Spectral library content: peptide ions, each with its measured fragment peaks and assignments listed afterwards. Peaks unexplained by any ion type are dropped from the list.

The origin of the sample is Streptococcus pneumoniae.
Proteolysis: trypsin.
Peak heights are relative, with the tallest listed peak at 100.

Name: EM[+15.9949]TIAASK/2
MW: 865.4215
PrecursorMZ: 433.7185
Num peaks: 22
129.102 21 y1-H2O+
130.086 8 y1-NH3+
187.144 11 int. TI-CO
197.129 4 int. TI-H2O
213.087 10 b2-CH4SO+
215.139 7 int. TI
216.134 13 y2-H2O+
234.145 46 y2+
259.075 39 b2-H2O+
277.086 3 b2+
286.176 10 int. TIA
305.182 40 y3+
357.214 5 int. TIAA
358.210 7 y4-H2O+
360.123 29 b3-H2O+
376.220 100 y4+
473.205 6 b4-H2O+
489.304 32 y5+
572.340 6 y6-H2O+
590.352 58 y6+
673.389 5 y7-CH4SO+
737.389 3 y7+
ID confidence: 99%

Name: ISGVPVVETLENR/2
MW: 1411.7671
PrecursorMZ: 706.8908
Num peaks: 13
169.133 9 int. VP-CO
197.129 12 int. VP
201.123 10 b2+
240.134 23 b3-H2O+
258.145 12 b3+
289.161 12 y2+
528.788 11 y9++
529.289 12 y9++ 13C
632.334 11 y5+
761.378 10 y6+
860.446 29 y7+
959.512 13 y8+
1056.568 100 y9+
ID confidence: 99%